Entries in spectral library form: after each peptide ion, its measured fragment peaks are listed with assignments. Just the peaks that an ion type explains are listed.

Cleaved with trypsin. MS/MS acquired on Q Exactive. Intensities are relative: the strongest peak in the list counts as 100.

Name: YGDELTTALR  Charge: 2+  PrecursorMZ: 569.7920
(136.076 100%) immonium Y,
(175.119 52%) y1,
(185.128 4%) internal-AL,
(187.143 5%) internal-LT-CO,
(193.097 5%) a2,
(215.139 7%) internal-LT,
(221.092 9%) b2,
(243.133 2%) internal-EL,
(245.076 5%) internal-DE,
(288.201 4%) y2,
(336.118 13%) b3,
(460.287 13%) y4,
(561.335 53%) y5,
(674.419 35%) y6,
(803.461 19%) y7,
(918.491 24%) y8,
(975.507 49%) y9
Conf.: very strong

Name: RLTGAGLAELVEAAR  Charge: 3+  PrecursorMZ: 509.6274
(143.081 22%) internal-AA,
(175.118 69%) y1,
(185.164 24%) internal-LV-CO,
(201.087 12%) internal-AE,
(213.159 13%) internal-LV,
(317.192 25%) y3,
(446.234 89%) y4,
(545.303 94%) y5,
(556.317 80%) b6,
(641.407 28%) a7,
(658.386 57%) y6,
(669.402 63%) b7,
(712.445 11%) a8,
(740.437 36%) b8,
(787.426 37%) y7,
(858.467 6%) y8,
(869.480 100%) b9,
(982.562 5%) b10
Conf.: very strong